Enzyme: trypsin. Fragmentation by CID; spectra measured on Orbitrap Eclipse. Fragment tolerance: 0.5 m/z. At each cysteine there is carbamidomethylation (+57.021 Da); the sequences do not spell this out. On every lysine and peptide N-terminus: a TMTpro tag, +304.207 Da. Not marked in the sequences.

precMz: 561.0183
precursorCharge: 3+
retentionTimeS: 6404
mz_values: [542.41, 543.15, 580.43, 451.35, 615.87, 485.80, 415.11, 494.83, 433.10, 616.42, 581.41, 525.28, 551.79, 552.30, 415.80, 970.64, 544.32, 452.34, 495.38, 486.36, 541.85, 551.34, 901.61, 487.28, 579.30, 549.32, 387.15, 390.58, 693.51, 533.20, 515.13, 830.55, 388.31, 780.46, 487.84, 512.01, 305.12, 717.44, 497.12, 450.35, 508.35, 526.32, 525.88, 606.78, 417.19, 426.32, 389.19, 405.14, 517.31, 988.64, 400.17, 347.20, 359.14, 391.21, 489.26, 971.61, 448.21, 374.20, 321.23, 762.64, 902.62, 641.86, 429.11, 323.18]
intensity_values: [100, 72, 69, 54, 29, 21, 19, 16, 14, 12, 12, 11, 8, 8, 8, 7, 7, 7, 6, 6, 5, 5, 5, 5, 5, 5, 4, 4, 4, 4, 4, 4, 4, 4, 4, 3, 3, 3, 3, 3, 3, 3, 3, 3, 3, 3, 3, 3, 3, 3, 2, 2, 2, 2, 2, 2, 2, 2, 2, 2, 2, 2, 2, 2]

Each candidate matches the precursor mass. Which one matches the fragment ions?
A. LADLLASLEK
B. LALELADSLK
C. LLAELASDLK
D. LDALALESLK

A; LADLLASLEK.

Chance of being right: 99%
Fragment annotation: 426.32 = y5++ | 451.35 = y1+ | 452.34 = y1+ M+1 | 485.80 = b7-H2O++ | 489.26 = b2+ | 494.83 = b7++ | 542.41 = b8-H2O++ | 551.79 = b8++ | 580.43 = y2+ | 581.41 = y2+ M+1 | 615.87 = b9++ | 693.51 = y3+ | 717.44 = b4+ | 780.46 = y4+ | 830.55 = b5+ | 901.61 = b6+ | 902.62 = b6+ M+1 | 988.64 = b7+